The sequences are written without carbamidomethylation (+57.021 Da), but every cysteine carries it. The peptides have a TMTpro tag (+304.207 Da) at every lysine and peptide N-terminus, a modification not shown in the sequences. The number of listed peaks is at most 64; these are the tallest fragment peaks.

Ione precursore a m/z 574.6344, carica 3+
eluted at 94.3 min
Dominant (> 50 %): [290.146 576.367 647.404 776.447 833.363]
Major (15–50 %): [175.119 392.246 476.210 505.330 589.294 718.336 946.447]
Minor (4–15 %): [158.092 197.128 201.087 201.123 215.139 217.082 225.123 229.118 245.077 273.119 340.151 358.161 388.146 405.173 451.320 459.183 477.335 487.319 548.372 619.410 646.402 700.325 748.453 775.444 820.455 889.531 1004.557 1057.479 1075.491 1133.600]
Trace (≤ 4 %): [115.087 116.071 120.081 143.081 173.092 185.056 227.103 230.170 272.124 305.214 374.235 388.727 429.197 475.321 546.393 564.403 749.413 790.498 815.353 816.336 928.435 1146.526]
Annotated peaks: 175.119 y(1)+ +R, 290.146 y(2)+ +D, 405.173 y(3)+ +D, 476.210 y(4)+ +A, 589.294 y(5)+ +L, 718.336 y(6)+ +E, 833.363 y(7)+ +D, 946.447 y(8)+ +L, 1075.491 y(9)+ +E, 1146.526 y(10)+ +A, 392.246 b(1)+ +S, 505.330 b(2)+ +I, 576.367 b(3)+ +A, 647.404 b(4)+ +A, 776.447 b(5)+ +E, 889.531 b(6)+ +L, 1004.557 b(7)+ +D, 1133.600 b(8)+ +E, 158.092 y(1)-NH3+, 273.119 y(2)-NH3+, 388.146 y(3)-NH3+, 459.183 y(4)-NH3+, 700.325 y(6)-H2O+, 815.353 y(7)-H2O+, 816.336 y(7)-NH3+, 928.435 y(8)-H2O+, 1057.479 y(9)-H2O+, 487.319 b(2)-H2O+, 477.335 a(2)+, 548.372 a(3)+, 619.410 a(4)+, 748.453 a(5)+, 115.087 int(AA-CO), 143.081 int(AA), 173.092 int(AE-CO), 201.087 int(AE), 201.123 int(LD-CO), 217.082 int(DE-CO), 229.118 int(LD), 245.077 int(DE), 272.124 int(AAE), 340.151 int(ELD-H2O), 358.161 int(ELD), 429.197 int(AELD), 305.214 whole tag
Best match: SIAAELDELADDR 99%
Formula: C66[13C]7H121N17[15N]2O28
Calculated monoisotopic mass: 1720.8804 Da
Precursor error: +0.6 ppm
Matched intensity: 92%
Bond coverage: 12 of 12
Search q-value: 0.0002
Stretches of unproven order: none

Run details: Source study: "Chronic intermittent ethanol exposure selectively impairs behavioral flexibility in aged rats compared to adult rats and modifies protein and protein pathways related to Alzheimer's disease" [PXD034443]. The sample was obtained from Rattus norvegicus. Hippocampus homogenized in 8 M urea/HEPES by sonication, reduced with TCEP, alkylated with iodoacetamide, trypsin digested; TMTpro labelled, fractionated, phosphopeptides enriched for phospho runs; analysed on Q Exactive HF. The sample: material: hippocampus; time: young adult (8 weeks old at start); tmt mix: ethanol gavage and water gavage rats; fraction: 8. Proteins were proteolysed with trypsin. For these measurements the instrument was Q Exactive HF.